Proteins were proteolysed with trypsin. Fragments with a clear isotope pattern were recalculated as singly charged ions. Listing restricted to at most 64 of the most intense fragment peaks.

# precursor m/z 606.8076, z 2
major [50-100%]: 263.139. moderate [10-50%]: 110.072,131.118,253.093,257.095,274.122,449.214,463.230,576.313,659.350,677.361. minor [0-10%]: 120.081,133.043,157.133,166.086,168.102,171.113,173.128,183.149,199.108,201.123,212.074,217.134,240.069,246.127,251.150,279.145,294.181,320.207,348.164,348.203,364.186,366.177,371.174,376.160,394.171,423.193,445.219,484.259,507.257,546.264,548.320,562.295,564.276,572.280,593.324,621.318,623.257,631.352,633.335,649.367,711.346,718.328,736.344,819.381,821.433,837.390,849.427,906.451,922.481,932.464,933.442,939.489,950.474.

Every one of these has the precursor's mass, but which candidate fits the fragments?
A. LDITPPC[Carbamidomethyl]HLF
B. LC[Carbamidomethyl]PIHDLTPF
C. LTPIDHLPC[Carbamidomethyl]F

Best fit: B

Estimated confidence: 0.99
Fragment annotation: 263.139 y2; 463.230 PIHD internal; 274.122 b2; 110.072 imm. H; 253.093 HD internal; 576.313 PIHDL internal; 677.361 PIHDLT internal; 736.344 b6; 348.203 PIH internal; 366.177 IHD internal; 246.127 a2; 120.081 imm. F; 371.174 b3; 932.464 b8-H2O; 133.043 imm. C(cam); 849.427 b7; 821.433 a7; 950.474 b8; 364.186 y3; 621.318 b5; 166.086 y1; 922.481 a8; 593.324 a5; 251.150 IH internal; 199.108 TP internal; 171.113 TP-CO internal; 484.259 b4; 718.328 b6-H2O; 939.489 y8; 711.346 y6-H2O